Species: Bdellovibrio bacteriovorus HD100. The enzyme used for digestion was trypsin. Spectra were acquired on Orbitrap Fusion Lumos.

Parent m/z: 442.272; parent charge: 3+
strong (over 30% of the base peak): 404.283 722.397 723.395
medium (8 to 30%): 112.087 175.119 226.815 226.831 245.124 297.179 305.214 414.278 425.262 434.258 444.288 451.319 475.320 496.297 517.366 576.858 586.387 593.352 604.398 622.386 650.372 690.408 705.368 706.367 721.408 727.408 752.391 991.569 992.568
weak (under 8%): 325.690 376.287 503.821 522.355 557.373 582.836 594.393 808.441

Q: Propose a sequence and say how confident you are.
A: (tmtpro)-VLSAGPAHLR (0.99)

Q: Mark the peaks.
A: 112.087: immonium R-NH3, 175.119: y1, 297.179: y5²⁺, 305.214: whole tag, 325.690: y6²⁺, 376.287: a1, 404.283: b1, 425.262: y3, 496.297: y4, 517.366: b2, 586.387: b3-H2O, 593.352: y5, 604.398: b3, 650.372: y6, 721.408: y7, 808.441: y8

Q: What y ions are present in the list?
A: y1, y3, y4, y5, y6, y7 and y8.

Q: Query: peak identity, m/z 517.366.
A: The identity of the m/z 517.366 peak is b2: the first 2 residues (VL), charge 1+.

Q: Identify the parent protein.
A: Uncharacterized RNA methyltransferase Bd2056 (Bd2056, Q6MLF5), residues 62 to 71.